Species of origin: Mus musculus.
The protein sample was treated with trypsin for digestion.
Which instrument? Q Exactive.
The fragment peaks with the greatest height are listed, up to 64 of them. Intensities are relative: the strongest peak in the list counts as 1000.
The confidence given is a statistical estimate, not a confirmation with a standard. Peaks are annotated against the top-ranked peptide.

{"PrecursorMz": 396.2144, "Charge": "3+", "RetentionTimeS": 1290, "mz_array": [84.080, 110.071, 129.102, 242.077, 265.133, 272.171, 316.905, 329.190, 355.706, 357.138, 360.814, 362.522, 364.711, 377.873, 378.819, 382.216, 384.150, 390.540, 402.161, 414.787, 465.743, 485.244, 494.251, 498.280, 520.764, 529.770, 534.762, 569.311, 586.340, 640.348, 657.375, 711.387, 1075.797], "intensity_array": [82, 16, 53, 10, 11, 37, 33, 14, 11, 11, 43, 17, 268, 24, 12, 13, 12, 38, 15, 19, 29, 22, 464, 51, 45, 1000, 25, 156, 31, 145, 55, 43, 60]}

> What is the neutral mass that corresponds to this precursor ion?
In daltons, 1185.621, from (m/z − 1.00728) × 3.

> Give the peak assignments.
y2+ = 272.17; y5+ = 586.34; y6+ = 657.38; y6++ = 329.19; y7++ = 364.71; y9++ = 465.74; y10++ = 494.25; y11++ = 529.77; y4-NH3+ = 498.28; y5-NH3+ = 569.31; y6-NH3+ = 640.35; y7-NH3+ = 711.39; y7-H2O++ = 355.71; y10-H2O++ = 485.24; y11-H2O++ = 520.76; prec-NH3+++ = 390.54; imm(K-NH3) = 84.08

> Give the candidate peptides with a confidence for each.
#1 KAGSDAAASRPR (confidence 99%)

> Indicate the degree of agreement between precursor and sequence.
The theoretical value, m/z 396.2144, yields a relative error of -0.1 ppm.

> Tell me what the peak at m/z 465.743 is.
Identity of m/z 465.743: y9++ - the last 9 residues (SDAAASRPR), charge 2+.